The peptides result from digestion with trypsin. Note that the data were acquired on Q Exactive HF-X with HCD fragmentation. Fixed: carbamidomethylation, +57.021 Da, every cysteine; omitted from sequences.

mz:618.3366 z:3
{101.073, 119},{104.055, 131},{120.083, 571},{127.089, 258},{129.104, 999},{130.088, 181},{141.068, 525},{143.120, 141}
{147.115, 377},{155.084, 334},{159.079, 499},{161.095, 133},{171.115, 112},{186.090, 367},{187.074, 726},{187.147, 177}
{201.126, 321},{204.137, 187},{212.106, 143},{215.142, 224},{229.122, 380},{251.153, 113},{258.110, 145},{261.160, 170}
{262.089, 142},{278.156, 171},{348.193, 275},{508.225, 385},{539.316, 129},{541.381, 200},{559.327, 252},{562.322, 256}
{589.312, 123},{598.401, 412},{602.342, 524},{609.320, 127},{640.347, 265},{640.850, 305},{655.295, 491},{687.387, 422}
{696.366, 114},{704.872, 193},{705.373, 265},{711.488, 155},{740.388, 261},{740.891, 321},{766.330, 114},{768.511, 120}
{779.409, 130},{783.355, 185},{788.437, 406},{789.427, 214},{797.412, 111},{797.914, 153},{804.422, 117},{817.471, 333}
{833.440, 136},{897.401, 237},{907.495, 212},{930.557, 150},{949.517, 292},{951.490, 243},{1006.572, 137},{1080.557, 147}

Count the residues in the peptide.
The peptide is 17 residues long.

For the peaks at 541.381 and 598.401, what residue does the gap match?
Peak-to-peak difference 57.020; matches glycine (G), residue mass 57.021.

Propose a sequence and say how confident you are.
KVTLVGLGSTNQFCSNK
How sure: 0.90

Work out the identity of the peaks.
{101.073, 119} [Q immonium],{104.055, 131} [n/a],{120.083, 571} [F immonium],{127.089, 258} [n/a],{129.104, 999} [y1-H2O],{130.088, 181} [y1-NH3],{141.068, 525} [n/a],{143.120, 141} [n/a]
{147.115, 377} [y1],{155.084, 334} [n/a],{159.079, 499} [n/a],{161.095, 133} [n/a],{171.115, 112} [n/a],{186.090, 367} [n/a],{187.074, 726} [n/a],{187.147, 177} [n/a]
{201.126, 321} [n/a],{204.137, 187} [n/a],{212.106, 143} [n/a],{215.142, 224} [n/a],{229.122, 380} [n/a],{251.153, 113} [n/a],{258.110, 145} [n/a],{261.160, 170} [y2]
{262.089, 142} [n/a],{278.156, 171} [n/a],{348.193, 275} [y3],{508.225, 385} [y4],{539.316, 129} [n/a],{541.381, 200} [b5],{559.327, 252} [n/a],{562.322, 256} [n/a]
{589.312, 123} [n/a],{598.401, 412} [b6],{602.342, 524} [n/a],{609.320, 127} [n/a],{640.347, 265} [n/a],{640.850, 305} [n/a],{655.295, 491} [y5],{687.387, 422} [n/a]
{696.366, 114} [n/a],{704.872, 193} [n/a],{705.373, 265} [n/a],{711.488, 155} [b7],{740.388, 261} [n/a],{740.891, 321} [n/a],{766.330, 114} [y6-NH3],{768.511, 120} [b8]
{779.409, 130} [n/a],{783.355, 185} [y6],{788.437, 406} [n/a],{789.427, 214} [n/a],{797.412, 111} [n/a],{797.914, 153} [n/a],{804.422, 117} [n/a],{817.471, 333} [n/a]
{833.440, 136} [n/a],{897.401, 237} [y7],{907.495, 212} [n/a],{930.557, 150} [n/a],{949.517, 292} [n/a],{951.490, 243} [n/a],{1006.572, 137} [n/a],{1080.557, 147} [n/a]
Looks chimeric with: ADANAESDFLSKPVQMK (3+), giving b2 187.074, b3 258.110, y2 278.156, y5 602.342, y7 817.471, y8 930.557